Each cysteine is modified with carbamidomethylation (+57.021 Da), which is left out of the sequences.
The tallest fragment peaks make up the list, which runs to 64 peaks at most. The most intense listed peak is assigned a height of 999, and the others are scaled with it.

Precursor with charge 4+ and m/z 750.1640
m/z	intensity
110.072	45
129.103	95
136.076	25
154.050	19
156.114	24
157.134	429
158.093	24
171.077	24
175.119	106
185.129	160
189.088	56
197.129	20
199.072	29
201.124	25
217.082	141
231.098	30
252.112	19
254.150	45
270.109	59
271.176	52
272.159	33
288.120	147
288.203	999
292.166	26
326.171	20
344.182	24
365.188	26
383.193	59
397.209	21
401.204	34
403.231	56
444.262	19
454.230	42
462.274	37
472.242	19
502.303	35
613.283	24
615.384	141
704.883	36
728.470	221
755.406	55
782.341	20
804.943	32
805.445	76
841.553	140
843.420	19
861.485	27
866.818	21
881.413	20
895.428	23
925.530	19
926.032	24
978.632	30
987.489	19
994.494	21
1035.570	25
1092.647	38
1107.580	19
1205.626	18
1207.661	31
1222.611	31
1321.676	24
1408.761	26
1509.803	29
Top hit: ALSEALTELGYKIVTGGSDNHLILVDLR
Estimated confidence: 99%
Formula: C133H221N35O43 | Monoisotopic mass: 2996.6183 Da | Error: +2.9 ppm | Protein: Serine hydroxymethyltransferase, cytosolic (SHMT1, P34896) | Stretches of unproven order: A1-L2, L6-L9, G10-Y11, G16-D19, N20-H21
What each peak is:
110.072	45	Imm-H
129.103	95	unassigned
136.076	25	Imm-Y
154.050	19	unassigned
156.114	24	unassigned
157.134	429	a2
158.093	24	y1-NH3
171.077	24	unassigned
175.119	106	y1
185.129	160	b2
189.088	56	int(SE-CO)
197.129	20	unassigned
199.072	29	int(SE-H2O)
201.124	25	int(LS)
217.082	141	int(SE)
231.098	30	int(TE)
252.112	19	int(NH)
254.150	45	b3-H2O
270.109	59	int(SEA-H2O)
271.176	52	y2-NH3
272.159	33	b3
288.120	147	int(SEA)
288.203	999	y2
292.166	26	int(YK)
326.171	20	int(LTE-H2O)
344.182	24	int(LTE)
365.188	26	unassigned
383.193	59	b4-H2O
397.209	21	unassigned
401.204	34	b4
403.231	56	y3
444.262	19	unassigned
454.230	42	b5-H2O
462.274	37	int(LGYK)
472.242	19	b5
502.303	35	y4
613.283	24	unassigned
615.384	141	y5
704.883	36	y13 2+
728.470	221	y6
755.406	55	y14 2+
782.341	20	unassigned
804.943	32	y15 2+
805.445	76	unassigned
841.553	140	y7
843.420	19	unassigned
861.485	27	y16 2+
866.818	21	unassigned
881.413	20	unassigned
895.428	23	unassigned
925.530	19	y17 2+
926.032	24	y17 2+ 13C
978.632	30	unassigned
987.489	19	unassigned
994.494	21	unassigned
1035.570	25	y19 2+
1092.647	38	y9
1107.580	19	unassigned
1205.626	18	unassigned
1207.661	31	unassigned
1222.611	31	unassigned
1321.676	24	unassigned
1408.761	26	y13
1509.803	29	y14

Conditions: The sample under study is from Homo sapiens. Digestion: trypsin. Which fragmentation method? HCD.